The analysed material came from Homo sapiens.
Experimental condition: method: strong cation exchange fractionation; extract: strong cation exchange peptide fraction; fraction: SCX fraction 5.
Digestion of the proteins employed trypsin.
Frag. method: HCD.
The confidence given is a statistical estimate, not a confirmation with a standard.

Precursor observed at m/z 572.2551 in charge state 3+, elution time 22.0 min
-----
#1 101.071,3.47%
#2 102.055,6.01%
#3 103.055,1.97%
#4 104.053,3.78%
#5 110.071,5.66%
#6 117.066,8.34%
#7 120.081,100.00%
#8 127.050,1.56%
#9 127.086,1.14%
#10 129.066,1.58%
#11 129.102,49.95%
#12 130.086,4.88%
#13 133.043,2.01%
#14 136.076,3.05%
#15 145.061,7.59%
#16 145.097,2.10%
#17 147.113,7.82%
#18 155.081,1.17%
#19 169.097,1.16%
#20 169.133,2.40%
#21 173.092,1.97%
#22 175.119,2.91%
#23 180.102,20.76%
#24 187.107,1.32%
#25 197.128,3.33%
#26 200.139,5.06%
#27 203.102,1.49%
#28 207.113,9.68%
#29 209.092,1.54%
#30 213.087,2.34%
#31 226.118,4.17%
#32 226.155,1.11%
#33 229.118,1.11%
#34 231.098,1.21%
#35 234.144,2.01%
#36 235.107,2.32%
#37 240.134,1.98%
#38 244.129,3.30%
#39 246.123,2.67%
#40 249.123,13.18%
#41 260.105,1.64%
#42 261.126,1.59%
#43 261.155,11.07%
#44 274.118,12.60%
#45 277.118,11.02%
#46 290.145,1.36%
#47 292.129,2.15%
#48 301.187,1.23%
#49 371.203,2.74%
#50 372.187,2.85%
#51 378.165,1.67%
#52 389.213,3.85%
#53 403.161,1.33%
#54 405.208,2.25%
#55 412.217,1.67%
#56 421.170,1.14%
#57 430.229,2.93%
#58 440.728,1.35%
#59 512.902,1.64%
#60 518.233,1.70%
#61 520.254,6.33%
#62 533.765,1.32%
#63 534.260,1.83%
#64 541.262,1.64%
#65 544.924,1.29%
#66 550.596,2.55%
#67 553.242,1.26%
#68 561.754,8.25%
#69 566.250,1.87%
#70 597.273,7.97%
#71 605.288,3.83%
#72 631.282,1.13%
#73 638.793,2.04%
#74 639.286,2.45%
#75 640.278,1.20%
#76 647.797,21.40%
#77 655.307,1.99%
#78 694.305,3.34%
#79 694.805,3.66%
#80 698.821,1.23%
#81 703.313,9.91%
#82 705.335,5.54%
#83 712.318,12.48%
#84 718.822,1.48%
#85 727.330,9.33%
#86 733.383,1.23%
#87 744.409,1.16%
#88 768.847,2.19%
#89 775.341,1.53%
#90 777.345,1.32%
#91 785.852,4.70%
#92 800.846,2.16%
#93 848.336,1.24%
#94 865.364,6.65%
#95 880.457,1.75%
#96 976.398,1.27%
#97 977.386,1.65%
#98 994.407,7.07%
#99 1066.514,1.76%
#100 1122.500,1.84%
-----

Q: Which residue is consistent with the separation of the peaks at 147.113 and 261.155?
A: Observed difference: 114.042. Matching residue: asparagine (N). Residue mass: 114.043.

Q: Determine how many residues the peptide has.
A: 15 residues long.

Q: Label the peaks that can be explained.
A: 120.081 = immonium F, 129.102 = y1-18, 647.797 = y11^2, 249.123 = internal-FE-28, 274.118 = b3-18, 712.318 = y12^2, 261.155 = y2, 277.118 = internal-FE, 703.313 = y12-18^2, 207.113 = internal-SF-28, 117.066 = a2, 561.754 = y9^2, 597.273 = y10^2, 147.113 = y1, 145.061 = b2, 994.407 = y8, 865.364 = y7, 520.254 = y4, 102.055 = immonium E, 705.335 = y6, 200.139 = internal-AK, 130.086 = y1-17, 785.852 = y13^2, 389.213 = y3, 104.053 = immonium M, 101.071 = immonium Q, 244.129 = y2-17, 430.229 = internal-ETAK, 372.187 = y3-17, 371.203 = y3-18, 639.286 = y11-17^2, 213.087 = internal-ET-18, 235.107 = internal-SF, 292.129 = b3, 145.097 = internal-TA-28, 638.793 = y11-18^2, 133.043 = immonium C(cam), 173.092 = internal-TA, 566.250 = prec-18^3, 1122.500 = y9, 378.165 = internal-FET, 977.386 = y8-17, 260.105 = internal-QM, 127.050 = b2-18, 203.102 = internal-ET-28, 403.161 = b4-18, 777.345 = y13-17^2, 976.398 = y8-18, 553.242 = y9-17^2, 848.336 = y7-17, 301.187 = internal-TAK, 231.098 = internal-ET, 155.081 = internal-TA-18, 421.170 = b4, 631.282 = y5-17

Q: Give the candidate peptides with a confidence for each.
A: GSFETAKEC(+57.02)GQMQNK
P(correct): 99%
Also possible: none in contention